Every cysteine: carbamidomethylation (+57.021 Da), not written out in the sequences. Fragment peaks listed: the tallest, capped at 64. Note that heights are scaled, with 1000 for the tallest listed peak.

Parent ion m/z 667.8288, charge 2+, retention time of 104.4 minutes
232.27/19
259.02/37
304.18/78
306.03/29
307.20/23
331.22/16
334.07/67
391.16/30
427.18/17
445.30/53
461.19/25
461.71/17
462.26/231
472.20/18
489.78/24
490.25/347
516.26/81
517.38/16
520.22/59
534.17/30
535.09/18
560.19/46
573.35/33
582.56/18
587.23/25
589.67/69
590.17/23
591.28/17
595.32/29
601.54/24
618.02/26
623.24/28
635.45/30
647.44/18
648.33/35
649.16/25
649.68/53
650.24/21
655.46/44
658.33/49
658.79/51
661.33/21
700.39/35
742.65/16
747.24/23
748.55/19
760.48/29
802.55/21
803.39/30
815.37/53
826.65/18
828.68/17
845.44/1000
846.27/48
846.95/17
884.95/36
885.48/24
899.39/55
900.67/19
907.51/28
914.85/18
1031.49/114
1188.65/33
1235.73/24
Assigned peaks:
* 520.22 = y4
* 845.44 = y7
* 1031.49 = y8
* 516.26 = y8++
* 1235.73 = y10
* 304.18 = b3
* 490.25 = b4
* 587.23 = b5
* 700.39 = b6
* 815.37 = b7
* 1188.65 = b10
* 472.20 = b4-H2O
* 462.26 = a4
* 658.79 = precursor-H2O++
* 846.27 = y7 M+1
Top hit: VGFWPLDNVCK
ID confidence: high
Calculated mass: 1333.6489 Da
Precursor error: -4.4 ppm
Backbone bonds with an ion: 7 of 10
Protein's organism: Prymnesium parvum
Stretches of unproven order: G2-F3, N8-C10

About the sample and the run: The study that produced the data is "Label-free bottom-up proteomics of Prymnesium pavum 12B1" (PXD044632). Organism: Prymnesium parvum. The sample: strain: 12B1; material: lyophilized cell pellet; extract: tryptic peptides (urea/SDS lysate). Digestion of the proteins employed trypsin. Spectra were recorded on Orbitrap Fusion using CID fragmentation. MS2 resolution: low (0.5 m/z tolerance).